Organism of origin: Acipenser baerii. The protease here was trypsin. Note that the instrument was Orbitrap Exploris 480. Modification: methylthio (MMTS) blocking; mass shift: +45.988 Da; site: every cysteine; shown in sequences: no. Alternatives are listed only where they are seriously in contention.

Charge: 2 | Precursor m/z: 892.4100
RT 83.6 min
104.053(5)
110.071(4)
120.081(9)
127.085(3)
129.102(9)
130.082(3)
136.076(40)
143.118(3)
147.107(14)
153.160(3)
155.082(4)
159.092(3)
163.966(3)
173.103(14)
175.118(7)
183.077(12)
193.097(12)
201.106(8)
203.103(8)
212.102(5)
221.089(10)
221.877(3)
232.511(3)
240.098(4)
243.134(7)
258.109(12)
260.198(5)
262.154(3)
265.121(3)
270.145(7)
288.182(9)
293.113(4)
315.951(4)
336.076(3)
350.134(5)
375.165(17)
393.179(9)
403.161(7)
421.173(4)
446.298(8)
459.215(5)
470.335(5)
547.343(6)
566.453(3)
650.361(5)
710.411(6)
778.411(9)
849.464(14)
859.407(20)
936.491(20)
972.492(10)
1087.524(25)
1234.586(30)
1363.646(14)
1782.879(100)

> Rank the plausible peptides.
- EAGYEFDICYTSVLK (0.90)

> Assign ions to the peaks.
imm(Y) 136.076 | y10 1234.586 | y9 1087.524 | y7 859.407 | b3 258.109 | b2-H2O 183.077 | y8 972.492 | imm(F) 120.081 | a4 393.179 | y1-H2O 129.102 | y4 446.298 | b4-H2O 403.161 | y6 710.411 | y5 547.343 | internal GYE 350.134 | y2 260.198 | b3-H2O 240.098 | b4 421.173

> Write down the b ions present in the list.
b3 and b4.

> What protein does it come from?
Phosphoglycerate mutase (EOD39_6143, A0A662Z0A7, Acipenser ruthenus), residues 233 to 247; it is shared, with other genes numbering 2.

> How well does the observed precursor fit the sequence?
theoretical_mz=892.3995; error=+11.8 ppm.

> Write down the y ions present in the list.
y2, y4, y5, y6, y7, y8, y9 and y10.